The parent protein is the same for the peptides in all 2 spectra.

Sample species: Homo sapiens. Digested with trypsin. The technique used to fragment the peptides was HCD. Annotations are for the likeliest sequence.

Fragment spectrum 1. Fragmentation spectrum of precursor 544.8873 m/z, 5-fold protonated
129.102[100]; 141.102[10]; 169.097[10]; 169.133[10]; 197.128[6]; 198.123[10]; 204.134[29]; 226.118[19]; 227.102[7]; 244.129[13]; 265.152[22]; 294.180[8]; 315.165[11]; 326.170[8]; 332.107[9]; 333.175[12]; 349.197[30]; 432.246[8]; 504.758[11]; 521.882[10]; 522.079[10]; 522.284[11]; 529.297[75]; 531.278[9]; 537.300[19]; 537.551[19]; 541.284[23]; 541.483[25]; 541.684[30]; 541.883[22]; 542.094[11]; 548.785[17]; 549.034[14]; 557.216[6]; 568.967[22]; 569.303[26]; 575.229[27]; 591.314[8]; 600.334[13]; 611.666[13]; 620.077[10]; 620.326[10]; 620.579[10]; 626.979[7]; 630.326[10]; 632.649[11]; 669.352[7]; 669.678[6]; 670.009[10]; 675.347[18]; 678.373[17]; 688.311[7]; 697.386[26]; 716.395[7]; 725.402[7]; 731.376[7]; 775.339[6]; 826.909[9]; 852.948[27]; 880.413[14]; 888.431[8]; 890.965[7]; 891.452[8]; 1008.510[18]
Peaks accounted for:
204.134 → y2
333.175 → y3
432.246 → y4
529.297 → y5
265.152 → y5^2
600.334 → y6
697.386 → y7
349.197 → y7^2
852.948 → y16^2
568.967 → y16^3
611.666 → y17^3
678.373 → y19^3
521.882 → y24^5
244.129 → b2
575.229 → b5
688.311 → b6
775.339 → b7
888.431 → b8
632.649 → b17^3
675.347 → b18^3
731.376 → b20^3
129.102 → y1-H2O
315.165 → y3-H2O
226.118 → b2-H2O
227.102 → b2-NH3
557.216 → b5-H2O
541.284 → precursor-H2O^5
541.483 → precursor-NH3^5
141.102 → internal PA-CO
169.097 → internal PA
169.133 → internal PV-CO
197.128 → internal PV
326.170 → internal PVE
332.107 → internal DTD
522.079 → y24^5+i
522.284 → y24^5+2i
541.684 → precursor-NH3^5+i
541.883 → precursor-NH3^5+2i
569.303 → y16^3+i
Ranking: {"N[Deamidated]KDTDISIKPEGVREPDKPAPVEGK": "99%"}

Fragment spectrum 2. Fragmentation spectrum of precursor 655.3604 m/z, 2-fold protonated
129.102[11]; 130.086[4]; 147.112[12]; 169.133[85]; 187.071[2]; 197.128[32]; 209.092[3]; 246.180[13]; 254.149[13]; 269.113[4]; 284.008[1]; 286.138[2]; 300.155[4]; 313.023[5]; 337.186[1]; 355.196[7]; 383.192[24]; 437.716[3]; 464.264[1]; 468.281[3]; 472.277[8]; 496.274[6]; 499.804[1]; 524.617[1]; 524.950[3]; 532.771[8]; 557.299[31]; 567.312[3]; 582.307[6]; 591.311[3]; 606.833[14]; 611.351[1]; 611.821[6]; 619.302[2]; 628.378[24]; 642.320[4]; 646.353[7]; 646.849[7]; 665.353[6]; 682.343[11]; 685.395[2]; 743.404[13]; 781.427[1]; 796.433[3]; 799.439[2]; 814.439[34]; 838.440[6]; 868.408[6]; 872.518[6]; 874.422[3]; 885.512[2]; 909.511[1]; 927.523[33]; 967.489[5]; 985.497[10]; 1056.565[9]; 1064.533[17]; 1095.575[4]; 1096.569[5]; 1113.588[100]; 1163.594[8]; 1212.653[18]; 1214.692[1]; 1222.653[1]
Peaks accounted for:
147.112 → y1
246.180 → y2
472.277 → y4
628.378 → y5
743.404 → y6
814.439 → y7
927.523 → y8
464.264 → y8^2
1056.565 → y9
1113.588 → y10
557.299 → y10^2
1212.653 → y11
606.833 → y11^2
197.128 → b2
254.149 → b3
383.192 → b4
496.274 → b5
567.312 → b6
682.343 → b7
838.440 → b8
1064.533 → b10
532.771 → b10^2
1163.594 → b11
582.307 → b11^2
129.102 → y1-H2O
130.086 → y1-NH3
611.351 → y5-NH3
796.433 → y7-H2O
909.511 → y8-H2O
1095.575 → y10-H2O
1096.569 → y10-NH3
169.133 → a2
355.196 → a4
468.281 → a5
646.353 → precursor-H2O^2
646.849 → precursor-NH3^2
187.071 → internal GQ[Deamidated]
286.138 → internal VGQ[Deamidated]
300.155 → internal GQ[Deamidated]L
Ranking: {"PVGQ[Deamidated]LADRPEVK": "99%"}

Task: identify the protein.
Reticulon-1 (RTN1, Q16799).

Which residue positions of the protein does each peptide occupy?
NKDTDISIKPEGVREPDKPAPVEGK (224-248), PVGQLADRPEVK (376-387).

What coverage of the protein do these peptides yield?
Coverage = 37/776 residues = 5%.